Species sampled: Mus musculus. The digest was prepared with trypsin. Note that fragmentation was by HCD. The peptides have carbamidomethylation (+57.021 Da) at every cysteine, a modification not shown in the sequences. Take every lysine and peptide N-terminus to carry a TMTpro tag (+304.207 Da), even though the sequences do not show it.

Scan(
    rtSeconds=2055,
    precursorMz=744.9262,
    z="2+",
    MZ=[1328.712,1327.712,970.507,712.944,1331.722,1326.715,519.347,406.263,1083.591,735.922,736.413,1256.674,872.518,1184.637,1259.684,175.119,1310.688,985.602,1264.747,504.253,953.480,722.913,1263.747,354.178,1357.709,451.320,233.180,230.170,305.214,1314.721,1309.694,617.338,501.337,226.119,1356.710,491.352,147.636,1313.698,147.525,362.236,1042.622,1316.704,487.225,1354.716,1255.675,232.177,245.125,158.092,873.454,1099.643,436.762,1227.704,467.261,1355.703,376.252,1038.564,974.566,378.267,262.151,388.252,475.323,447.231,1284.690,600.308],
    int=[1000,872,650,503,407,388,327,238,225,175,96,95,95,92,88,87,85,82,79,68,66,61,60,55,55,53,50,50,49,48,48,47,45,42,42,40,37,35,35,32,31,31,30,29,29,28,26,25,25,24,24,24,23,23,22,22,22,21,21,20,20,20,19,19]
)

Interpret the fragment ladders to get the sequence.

Given a precursor m/z of 744.9262 and a charge of 2+, the neutral mass equals 1487.838 Da.

y ions read from the C-terminal end; the starting point is water plus a proton (19.018):
y1 175.119: +156.101 = R
y2 262.151: +87.032 = S
y4 447.231: +185.080 = perhaps A + N, or G + Q (order unknown)
y5 504.253: +57.022 = G
y6 617.338: +113.085 = L/I
y8 873.454: +256.116 = a gap consistent with Q + Q
y9 970.507: +97.053 = P
y10 1083.591: +113.084 = L/I
MH+ minus the last y ion: 405.25 = T with the terminal +304.21

b ladder from the N-terminus, baseline proton = 1.007:
b1 406.263: +405.256 = T with the terminal +304.21
b2 519.347: +113.084 = L/I
b? 872.518: +353.171 = an unresolved gap
b? 985.602: +113.084 = L/I
b? 1042.622: +57.020 = G
b? 1099.643: +57.021 = G
b? 1227.704: +128.061 = Q
From the last b ion up to MH+ less water: 243.13 = perhaps R + S (order unknown)

Sequence with mass gaps: TLP<256.116>LGGQSR. Any L could be I.

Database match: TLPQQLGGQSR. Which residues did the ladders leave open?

- QQ: calculated 256.117, observed 256.116
Peptide mass: 1487.838 Da (calculated).

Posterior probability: 0.99
Explained peaks:
175.119 y1
262.151 y2
447.231 y4
504.253 y5
617.338 y6
873.454 y8
970.507 y9
1083.591 y10
406.263 b1
519.347 b2
872.518 b5
985.602 b6
1042.622 b7
1099.643 b8
1227.704 b9
158.092 y1-NH3
245.125 y2-NH3
487.225 y5-NH3
600.308 y6-NH3
953.480 y9-NH3
501.337 b2-H2O
378.267 a1
491.352 a2
735.922 precursor-H2O 2+
736.413 precursor-NH3 2+
354.178 internal PQQ
467.261 internal LPQQ
305.214 tag ion